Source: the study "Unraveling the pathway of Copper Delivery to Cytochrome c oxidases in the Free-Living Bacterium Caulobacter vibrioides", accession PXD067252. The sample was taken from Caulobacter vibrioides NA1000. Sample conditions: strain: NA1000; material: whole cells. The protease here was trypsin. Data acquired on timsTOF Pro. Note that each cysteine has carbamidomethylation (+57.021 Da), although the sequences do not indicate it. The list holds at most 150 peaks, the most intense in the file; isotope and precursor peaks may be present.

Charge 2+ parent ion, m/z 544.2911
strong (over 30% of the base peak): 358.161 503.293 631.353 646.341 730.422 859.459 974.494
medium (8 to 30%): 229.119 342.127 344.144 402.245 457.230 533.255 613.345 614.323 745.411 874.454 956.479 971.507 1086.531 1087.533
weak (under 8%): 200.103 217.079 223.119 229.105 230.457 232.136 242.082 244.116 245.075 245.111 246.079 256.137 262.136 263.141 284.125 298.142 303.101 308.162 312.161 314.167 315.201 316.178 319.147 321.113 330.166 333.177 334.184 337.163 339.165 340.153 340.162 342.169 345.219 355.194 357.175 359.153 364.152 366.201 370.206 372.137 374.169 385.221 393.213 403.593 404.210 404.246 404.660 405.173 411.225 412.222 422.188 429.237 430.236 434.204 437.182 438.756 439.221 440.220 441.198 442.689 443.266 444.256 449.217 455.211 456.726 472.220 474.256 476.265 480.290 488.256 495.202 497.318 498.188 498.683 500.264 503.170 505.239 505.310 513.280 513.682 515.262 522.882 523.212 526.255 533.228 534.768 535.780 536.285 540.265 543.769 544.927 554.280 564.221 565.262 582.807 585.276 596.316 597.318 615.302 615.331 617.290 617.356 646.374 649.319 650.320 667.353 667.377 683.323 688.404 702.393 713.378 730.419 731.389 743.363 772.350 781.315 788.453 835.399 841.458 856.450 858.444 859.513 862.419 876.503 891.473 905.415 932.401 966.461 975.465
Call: LDEVQTGIGR, 0.99
Formula: C45H78N14O17 | Monoisotopic mass: 1086.5669 Da | Mass error: +0.7 ppm | Backbone bonds with an ion: 8 of 9 | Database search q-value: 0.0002 | From protein: Acetylornithine aminotransferase 1 (argD1, Q9AAL3) | Protein positions: 212-221 | Taxon: Caulobacter vibrioides | Measured neutral mass: 1086.568 Da
Assigned peaks:
mz,ion
229.12,b2+
245.08,int. DE
316.18,y6++
330.17,a3+
339.17,int. EVQ-H2O
340.15,b3-H2O+
344.14,int. DEV
345.22,y3+
357.18,int. EVQ
358.16,b3+
385.22,y4-NH3+
402.25,y4+
429.24,a4+
439.22,b4-H2O+
457.23,b4+
503.29,y5+
535.78,precursor-NH3++
536.29,precursor-NH3++ M+1
613.35,y6-H2O+
614.32,y6-NH3+
615.33,y6-NH3+ M+1
631.35,y6+
730.42,y7+
743.36,b7+
841.46,y8-H2O+
856.45,b8+
859.46,y8+
956.48,y9-H2O+
974.49,y9+